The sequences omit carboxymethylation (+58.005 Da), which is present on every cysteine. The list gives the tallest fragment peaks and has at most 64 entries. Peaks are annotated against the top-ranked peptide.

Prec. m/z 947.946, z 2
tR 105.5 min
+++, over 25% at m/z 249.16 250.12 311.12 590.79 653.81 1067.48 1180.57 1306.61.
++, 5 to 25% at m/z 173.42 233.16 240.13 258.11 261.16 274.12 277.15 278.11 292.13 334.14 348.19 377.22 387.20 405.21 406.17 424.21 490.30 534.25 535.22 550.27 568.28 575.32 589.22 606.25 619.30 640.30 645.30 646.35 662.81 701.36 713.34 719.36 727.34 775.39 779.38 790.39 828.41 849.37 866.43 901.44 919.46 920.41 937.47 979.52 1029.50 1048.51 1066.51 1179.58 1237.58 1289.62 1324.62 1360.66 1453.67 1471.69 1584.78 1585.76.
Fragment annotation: y2 = 311.12 | y3 = 424.21 | y7 = 828.41 | b2 = 278.11 | b3 = 406.17 | b4 = 535.22 | b5 = 606.25 | b7 = 849.37 | b8 = 920.41 | b9 = 1067.48 | b9++ = 534.25 | b10 = 1180.57 | b10++ = 590.79 | b11 = 1237.58 | b11++ = 619.30 | b12 = 1324.62 | b12++ = 662.81 | b13 = 1471.69 | b14 = 1584.78 | y5-H2O = 640.30 | b5-NH3 = 589.22 | b12-H2O = 1306.61 | b12-H2O++ = 653.81 | b13-H2O = 1453.67 | b13-H2O++ = 727.34 | a2 = 250.12 | internal FL-CO = 233.16 | internal LY-CO = 249.16 | internal QE = 258.11 | internal FL = 261.16 | internal LY = 277.15 | internal YQ = 292.13 | internal DAF = 334.14 | internal SFL = 348.19 | internal FLGS = 405.21
Top hit: NYQEAKDAFLGSFLYE
Probability correct: 99%
Also possible: none in contention
Formula: C88H123N19O28
Calculated mass: 1893.8785 Da
Bonds covered: 12 of 15
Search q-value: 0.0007
Observed mass: 1893.877 Da

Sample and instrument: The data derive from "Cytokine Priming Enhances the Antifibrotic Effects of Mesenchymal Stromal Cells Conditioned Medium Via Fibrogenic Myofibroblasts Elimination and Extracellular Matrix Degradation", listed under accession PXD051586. Sample source (organism): Homo sapiens. Protein cleavage by trypsin. The instrument in this experiment was Orbitrap Fusion.